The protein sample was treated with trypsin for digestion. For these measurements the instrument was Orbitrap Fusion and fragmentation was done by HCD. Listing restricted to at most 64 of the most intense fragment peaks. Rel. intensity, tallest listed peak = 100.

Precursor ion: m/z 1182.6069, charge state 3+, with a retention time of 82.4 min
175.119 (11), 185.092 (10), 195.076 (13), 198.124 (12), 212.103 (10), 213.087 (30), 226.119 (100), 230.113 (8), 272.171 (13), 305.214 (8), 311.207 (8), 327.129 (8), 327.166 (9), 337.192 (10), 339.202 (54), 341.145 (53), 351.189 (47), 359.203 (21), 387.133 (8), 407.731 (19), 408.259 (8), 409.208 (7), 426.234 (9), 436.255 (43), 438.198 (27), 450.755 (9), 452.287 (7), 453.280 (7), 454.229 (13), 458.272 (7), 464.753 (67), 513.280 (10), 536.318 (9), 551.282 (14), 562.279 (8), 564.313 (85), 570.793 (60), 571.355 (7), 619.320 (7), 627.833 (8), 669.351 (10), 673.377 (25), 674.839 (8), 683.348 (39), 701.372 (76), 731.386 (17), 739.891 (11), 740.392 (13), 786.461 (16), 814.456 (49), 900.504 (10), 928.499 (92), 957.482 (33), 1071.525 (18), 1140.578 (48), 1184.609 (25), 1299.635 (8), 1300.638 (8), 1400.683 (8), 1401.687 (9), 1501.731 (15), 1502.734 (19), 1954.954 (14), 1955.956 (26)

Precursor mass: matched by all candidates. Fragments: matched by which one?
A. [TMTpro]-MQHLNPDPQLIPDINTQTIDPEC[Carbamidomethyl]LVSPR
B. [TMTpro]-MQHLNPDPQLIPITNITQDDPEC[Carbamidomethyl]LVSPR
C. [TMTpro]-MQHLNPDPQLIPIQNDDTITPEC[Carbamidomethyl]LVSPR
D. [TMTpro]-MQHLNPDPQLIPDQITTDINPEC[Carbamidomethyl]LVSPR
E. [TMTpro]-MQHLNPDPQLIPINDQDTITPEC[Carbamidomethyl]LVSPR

D

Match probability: 99%
Ion assignments:
175.119	y1
272.171	y2
359.203	y3
458.272	y4
571.355	y5
731.386	y6
957.482	y8
1071.525	y9
1184.609	y10
1299.635	y11
1400.683	y12
1501.731	y13
1954.954	y17
436.255	b1
564.313	b2
701.372	b3
351.189	b3 2+
814.456	b4
407.731	b4 2+
928.499	b5
464.753	b5 2+
513.280	b6 2+
1140.578	b7
570.793	b7 2+
619.320	b8 2+
683.348	b9 2+
739.891	b10 2+
562.279	b7-NH3 2+
674.839	b9-NH3 2+
408.259	a1
536.318	a2
673.377	a3
786.461	a4
900.504	a5
185.092	int SP
198.124	int PQ-CO
212.103	int NP
213.087	int PD
226.119	int PQ
327.129	int NPD
339.202	int PQL
341.145	int DPQ
387.133	int PEC[Carbamidomethyl]
438.198	int PDPQ
452.287	int PQLI
454.229	int DPQL
551.282	int PDPQL
305.214	intact tag
740.392	b10 2+ isotope
1300.638	y11 isotope
1401.687	y12 isotope
1502.734	y13 isotope
1955.956	y17 isotope